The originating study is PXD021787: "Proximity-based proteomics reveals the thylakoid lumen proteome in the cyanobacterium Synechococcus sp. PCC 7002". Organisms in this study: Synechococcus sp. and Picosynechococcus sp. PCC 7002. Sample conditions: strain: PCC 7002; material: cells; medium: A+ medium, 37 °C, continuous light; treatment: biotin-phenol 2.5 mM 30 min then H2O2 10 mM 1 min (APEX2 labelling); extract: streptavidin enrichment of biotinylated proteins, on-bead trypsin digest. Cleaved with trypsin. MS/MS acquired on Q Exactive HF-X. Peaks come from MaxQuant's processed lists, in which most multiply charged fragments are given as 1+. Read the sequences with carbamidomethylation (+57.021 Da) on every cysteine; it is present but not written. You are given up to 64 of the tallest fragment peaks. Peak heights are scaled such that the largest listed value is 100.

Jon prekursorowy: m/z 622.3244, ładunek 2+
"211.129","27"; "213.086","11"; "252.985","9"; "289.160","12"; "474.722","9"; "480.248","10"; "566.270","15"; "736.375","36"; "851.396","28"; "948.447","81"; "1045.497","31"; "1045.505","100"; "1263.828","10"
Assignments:
internal-PD: 213.086
y2: 289.160
y8^2: 474.722
y4: 566.270
y6: 736.375
y7: 851.396
y8: 948.447
y9: 1045.505
Best candidate: VVPPDAVYNNR
Confidence in the match: confident, 99%
Modifications: none | Molecular formula: C55H86N16O17 | Theoretical neutral mass: 1242.6357 Da | Precursor error: -1.2 ppm | Bond coverage: 6 of 10 | Measured neutral mass: 1242.634 Da | Stretches of unproven order: A6-V7, Y8-N9, N10-R11